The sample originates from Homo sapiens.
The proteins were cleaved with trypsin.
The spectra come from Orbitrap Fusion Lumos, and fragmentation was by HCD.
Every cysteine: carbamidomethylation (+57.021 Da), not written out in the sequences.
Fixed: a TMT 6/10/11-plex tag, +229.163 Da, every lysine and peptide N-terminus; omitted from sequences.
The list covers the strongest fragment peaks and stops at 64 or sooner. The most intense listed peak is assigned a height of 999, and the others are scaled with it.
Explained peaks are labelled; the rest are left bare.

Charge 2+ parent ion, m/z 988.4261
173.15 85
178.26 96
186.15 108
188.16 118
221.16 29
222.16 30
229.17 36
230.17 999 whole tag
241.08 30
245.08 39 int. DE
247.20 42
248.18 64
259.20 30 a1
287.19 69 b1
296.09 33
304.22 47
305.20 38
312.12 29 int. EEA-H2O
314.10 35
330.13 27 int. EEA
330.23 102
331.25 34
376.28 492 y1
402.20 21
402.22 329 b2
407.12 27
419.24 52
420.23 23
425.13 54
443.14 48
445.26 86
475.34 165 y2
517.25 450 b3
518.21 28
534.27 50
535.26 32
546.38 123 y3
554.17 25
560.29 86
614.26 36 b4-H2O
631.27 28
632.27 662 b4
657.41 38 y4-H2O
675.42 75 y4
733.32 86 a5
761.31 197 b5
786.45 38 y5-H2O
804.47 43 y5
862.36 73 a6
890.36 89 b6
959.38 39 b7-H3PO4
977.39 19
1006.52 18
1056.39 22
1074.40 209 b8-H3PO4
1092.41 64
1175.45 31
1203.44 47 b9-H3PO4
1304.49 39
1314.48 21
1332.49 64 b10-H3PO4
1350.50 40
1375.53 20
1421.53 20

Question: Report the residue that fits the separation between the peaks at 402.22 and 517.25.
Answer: The difference is 115.03, which corresponds to aspartate (D), residue mass 115.03.

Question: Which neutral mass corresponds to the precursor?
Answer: Subtract 1.00728 from the m/z and multiply the result by 2: 1974.838 Da.

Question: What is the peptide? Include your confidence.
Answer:
  GDDDEES(+79.97)DEEAVK, almost certain, 99%

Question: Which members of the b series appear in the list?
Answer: b1, b2, b3, b4, b5 and b6.

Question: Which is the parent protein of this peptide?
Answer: U4/U6 small nuclear ribonucleoprotein Prp3 (PRPF3, O43395), residues 613 to 625.